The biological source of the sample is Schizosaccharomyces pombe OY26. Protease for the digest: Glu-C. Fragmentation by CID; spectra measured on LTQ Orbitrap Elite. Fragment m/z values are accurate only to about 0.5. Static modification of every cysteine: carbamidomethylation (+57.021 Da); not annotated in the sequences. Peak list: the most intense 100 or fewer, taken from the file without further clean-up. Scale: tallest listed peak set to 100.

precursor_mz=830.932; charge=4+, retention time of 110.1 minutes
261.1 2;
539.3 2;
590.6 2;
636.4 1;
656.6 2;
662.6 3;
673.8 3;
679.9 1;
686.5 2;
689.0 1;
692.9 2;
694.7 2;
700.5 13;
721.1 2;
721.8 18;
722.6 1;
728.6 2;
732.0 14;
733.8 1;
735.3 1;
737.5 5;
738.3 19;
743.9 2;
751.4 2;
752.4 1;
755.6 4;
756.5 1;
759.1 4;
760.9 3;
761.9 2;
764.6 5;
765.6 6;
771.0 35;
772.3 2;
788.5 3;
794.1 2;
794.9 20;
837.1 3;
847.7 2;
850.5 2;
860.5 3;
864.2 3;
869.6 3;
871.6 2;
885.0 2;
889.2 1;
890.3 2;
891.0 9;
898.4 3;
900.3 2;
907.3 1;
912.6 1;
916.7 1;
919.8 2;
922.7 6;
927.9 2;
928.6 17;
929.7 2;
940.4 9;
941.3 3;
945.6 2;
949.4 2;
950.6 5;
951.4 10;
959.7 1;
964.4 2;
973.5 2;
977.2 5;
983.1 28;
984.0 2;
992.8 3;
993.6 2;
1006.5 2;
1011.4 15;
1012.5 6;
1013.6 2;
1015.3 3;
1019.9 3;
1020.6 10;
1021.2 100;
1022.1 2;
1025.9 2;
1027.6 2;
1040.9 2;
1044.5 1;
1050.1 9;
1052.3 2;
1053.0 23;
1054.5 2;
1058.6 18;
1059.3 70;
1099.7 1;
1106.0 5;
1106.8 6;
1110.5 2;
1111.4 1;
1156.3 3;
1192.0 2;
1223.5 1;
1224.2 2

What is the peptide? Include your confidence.
#1 (ac)-SALNKIVKRSSSQPTETDLLVAQCLYDLE	0.98

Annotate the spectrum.
721.8 -> b13++, 732.0 -> b20-H2O+++, 751.4 -> b7-NH3+, 752.4 -> b7-NH3+ M+1, 771.0 -> b21+++, 928.6 -> b25+++, 940.4 -> y7+, 941.3 -> y7+ M+1, 1011.4 -> y8+, 1012.5 -> y8+ M+1, 1021.2 -> b27+++, 1058.6 -> b28+++ or y28-H2O+++, 1110.5 -> y9+, 1111.4 -> y9+ M+1

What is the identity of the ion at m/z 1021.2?
The peak at m/z 1021.2 belongs to b27+++, i.e. the first 27 residues (SALNKIVKRSSSQPTETDLLVAQCLYD), charge 3+.